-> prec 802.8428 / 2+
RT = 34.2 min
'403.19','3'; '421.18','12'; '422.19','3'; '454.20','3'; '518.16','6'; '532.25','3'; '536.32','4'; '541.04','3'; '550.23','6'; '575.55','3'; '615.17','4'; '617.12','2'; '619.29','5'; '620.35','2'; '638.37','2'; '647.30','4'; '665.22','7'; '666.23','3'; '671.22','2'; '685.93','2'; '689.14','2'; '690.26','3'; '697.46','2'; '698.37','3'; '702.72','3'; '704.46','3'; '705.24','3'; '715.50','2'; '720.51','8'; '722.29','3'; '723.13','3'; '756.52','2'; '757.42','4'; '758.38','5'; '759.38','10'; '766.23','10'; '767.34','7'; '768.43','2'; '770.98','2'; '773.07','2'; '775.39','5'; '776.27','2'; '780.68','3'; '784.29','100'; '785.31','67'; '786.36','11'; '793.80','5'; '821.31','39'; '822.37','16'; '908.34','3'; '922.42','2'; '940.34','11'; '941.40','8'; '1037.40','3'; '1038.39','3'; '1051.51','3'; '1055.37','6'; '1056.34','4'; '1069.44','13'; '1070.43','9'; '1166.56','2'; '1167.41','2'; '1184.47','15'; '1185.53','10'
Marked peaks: 421.18: y4 | 550.23: y5 +E | 784.29: y7 +SM[Oxidation] | 940.34: y9 +GV | 1069.44: y10 +E | 536.32: b5 | 665.22: b6 +E | 722.29: b7 +G | 821.31: b8 +V | 908.34: b9 +S | 1055.37: b10 +M[Oxidation] | 1184.47: b11 +E | 403.19: y4-H2O | 532.25: y5-H2O | 766.23: y7-H2O | 922.42: y9-H2O | 1051.51: y10-H2O | 518.16: b5-H2O | 647.30: b6-H2O | 1037.40: b10-H2O | 422.19: y4 iso1 | 666.23: b6 iso1 | 822.37: b8 iso1 | 941.40: y9 iso1 | 1056.34: b10 iso1 | 1070.43: y10 iso1 | 1185.53: b11 iso1
Proposed peptide: DFSSVEGVSM[Oxidation]EPGTF
Match probability: 99%
Mods: oxidation on M10
Calculated monoisotopic mass: 1603.6712 Da
Bond coverage: 7 of 14
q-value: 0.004
Protein match: Collagen alpha-1(XIV) chain (COL14A1, Q05707)
Position in protein: 1242-1256
Taxon: Homo sapiens
Peptide ends: one end was not made by the enzyme
Order taken from the database: D1-V5, P12-F15

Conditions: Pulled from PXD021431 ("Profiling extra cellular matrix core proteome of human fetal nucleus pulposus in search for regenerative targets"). This sample is of Homo sapiens origin. About 200 mg nucleus pulposus tissue extracted with RIPA and 2% SDS buffers, organic-solvent cleanup, 10% SDS-PAGE pre-fractionation, in-gel tryptic digestion, label-free ESI-LC-MS/MS on an LTQ Orbitrap Velos. Cleaved with trypsin. For these measurements the instrument was LTQ Orbitrap Velos and fragmentation was done by CID. Fragments were measured at unit resolution, so match them within 0.5 m/z.